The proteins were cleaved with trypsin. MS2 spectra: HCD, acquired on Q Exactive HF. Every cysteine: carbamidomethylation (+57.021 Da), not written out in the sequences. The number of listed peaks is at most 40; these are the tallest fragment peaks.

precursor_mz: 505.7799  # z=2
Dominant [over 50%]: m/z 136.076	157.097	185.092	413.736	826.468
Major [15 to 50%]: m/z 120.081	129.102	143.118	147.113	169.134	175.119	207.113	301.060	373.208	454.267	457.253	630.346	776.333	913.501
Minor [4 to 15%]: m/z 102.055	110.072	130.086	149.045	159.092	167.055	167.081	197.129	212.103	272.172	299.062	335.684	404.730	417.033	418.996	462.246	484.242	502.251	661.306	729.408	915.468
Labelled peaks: 147.11 = y1+ | 373.21 = y3+ | 502.25 = y4+ | 630.35 = y5+ | 729.41 = y6+ | 826.47 = y7+ | 413.74 = y7++ | 913.50 = y8+ | 457.25 = y8++ | 185.09 = b2+ | 129.10 = y1-H2O+ | 130.09 = y1-NH3+ | 484.24 = y4-H2O+ | 404.73 = y7-H2O++ | 167.08 = b2-H2O+ | 157.10 = a2+ | 169.13 = int. PV-CO | 197.13 = int. PV | 454.27 = int. PVKE | 102.06 = Imm-E
Peptide call: PSPVKEPEK
P(correct): 0.99
Chemical formula: C45H75N11O15
Calculated mass: 1009.5444 Da
Matched intensity: 61%
Bond coverage: 7 of 8
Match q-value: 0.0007
Measured neutral mass: 1009.545 Da
Peptide ends: one end was not made by the enzyme